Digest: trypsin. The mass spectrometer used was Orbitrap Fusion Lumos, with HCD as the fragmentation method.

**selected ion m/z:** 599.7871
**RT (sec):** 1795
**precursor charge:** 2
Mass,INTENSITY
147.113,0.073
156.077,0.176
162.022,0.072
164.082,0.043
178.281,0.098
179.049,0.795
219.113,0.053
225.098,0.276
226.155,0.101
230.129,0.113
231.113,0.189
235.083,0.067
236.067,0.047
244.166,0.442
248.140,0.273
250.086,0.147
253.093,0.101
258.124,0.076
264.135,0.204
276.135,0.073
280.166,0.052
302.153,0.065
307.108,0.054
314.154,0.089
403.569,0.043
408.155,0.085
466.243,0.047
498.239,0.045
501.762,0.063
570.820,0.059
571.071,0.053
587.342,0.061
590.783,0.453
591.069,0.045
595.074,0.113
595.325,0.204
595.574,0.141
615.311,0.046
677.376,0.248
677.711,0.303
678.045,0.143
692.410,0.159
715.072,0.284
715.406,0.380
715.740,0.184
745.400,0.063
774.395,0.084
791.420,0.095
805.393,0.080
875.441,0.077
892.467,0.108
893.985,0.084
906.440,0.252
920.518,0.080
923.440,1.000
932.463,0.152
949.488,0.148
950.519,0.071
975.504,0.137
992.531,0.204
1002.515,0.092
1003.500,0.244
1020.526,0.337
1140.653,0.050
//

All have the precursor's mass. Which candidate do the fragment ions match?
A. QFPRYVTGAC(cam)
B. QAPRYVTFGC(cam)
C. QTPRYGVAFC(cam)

The answer is A. Counting the matched b and y ions gives 10 for A, 3 for B and 2 for C.

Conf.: 99%
Peak labels: 179.049: y1, 250.086: y2, 307.108: y3, 408.155: y4, 923.440: y8, 276.135: b2, 791.420: b6, 892.467: b7, 949.488: b8, 1020.526: b9, 258.124: b2-H2O, 774.395: b6-NH3, 875.441: b7-NH3, 932.463: b8-NH3, 466.243: b8-H2O^2, 1002.515: b9-H2O, 1003.500: b9-NH3, 501.762: b9-H2O^2, 248.140: a2, 992.531: a9, 590.783: precursor-H2O^2